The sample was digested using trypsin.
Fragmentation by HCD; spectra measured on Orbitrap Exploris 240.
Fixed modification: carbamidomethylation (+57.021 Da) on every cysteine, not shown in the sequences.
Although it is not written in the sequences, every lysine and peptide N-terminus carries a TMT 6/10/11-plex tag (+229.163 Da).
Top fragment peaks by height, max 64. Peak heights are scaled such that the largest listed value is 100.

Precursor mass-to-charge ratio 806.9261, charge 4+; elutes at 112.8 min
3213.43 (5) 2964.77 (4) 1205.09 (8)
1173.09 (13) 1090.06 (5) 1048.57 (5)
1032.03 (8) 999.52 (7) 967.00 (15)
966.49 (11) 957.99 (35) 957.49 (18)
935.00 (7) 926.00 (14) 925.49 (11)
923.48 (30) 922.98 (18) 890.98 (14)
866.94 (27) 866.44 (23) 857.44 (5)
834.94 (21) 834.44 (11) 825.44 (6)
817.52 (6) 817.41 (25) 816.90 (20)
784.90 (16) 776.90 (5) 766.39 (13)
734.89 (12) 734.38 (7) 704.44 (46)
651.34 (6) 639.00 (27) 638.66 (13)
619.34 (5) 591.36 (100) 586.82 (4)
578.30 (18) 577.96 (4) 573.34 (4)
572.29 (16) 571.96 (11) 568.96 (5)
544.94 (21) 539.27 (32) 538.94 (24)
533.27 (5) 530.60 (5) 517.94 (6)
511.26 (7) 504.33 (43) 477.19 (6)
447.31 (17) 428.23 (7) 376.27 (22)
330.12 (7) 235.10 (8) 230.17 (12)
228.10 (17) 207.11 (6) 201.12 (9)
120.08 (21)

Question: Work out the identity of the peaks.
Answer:
* 591.36 = y4
* 704.44 = y5
* 504.33 = y3
* 957.99 = b13-NH3²⁺
* 923.48 = b12²⁺ M+1
* 866.94 = b11²⁺ M+1
* 817.41 = b10²⁺ M+1
* 866.44 = b11²⁺
* 376.27 = y1
* 120.08 = immonium F
* 544.94 = b10³⁺
* 816.90 = b10²⁺
* 922.98 = b12²⁺
* 957.49 = b13-H2O²⁺
* 447.31 = y2
* 967.00 = b13²⁺ M+1
* 766.39 = b9²⁺
* 230.17 = cleaved tag
* 966.49 = b13²⁺
* 201.12 = int(TV)
* 235.10 = int(SF)
* 330.12 = int(VDD)
* 511.26 = b9³⁺
* 428.23 = b2-CH4SO
* 817.52 = y6
* 651.34 = b7²⁺
* 477.19 = int(FVDD)
* 207.11 = int(SF-CO)
* 857.44 = b11-H2O²⁺
* 586.82 = b6²⁺
* 573.34 = y4-H2O
* 577.96 = b11³⁺

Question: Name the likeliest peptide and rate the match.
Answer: M(ox)DHSKVETETVLSFVDDIISGAK - 99%

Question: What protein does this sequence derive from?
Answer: Astrotactin-1 (Astn1, Q61137), residues 1076 to 1098.

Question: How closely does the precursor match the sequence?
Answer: Using the theoretical m/z of 806.9386, one obtains an error of -15.5 ppm.

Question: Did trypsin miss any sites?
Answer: The missed-cleavage count is 1, with no cut after K5.

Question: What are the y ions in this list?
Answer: y1, y2, y3, y4, y5 and y6.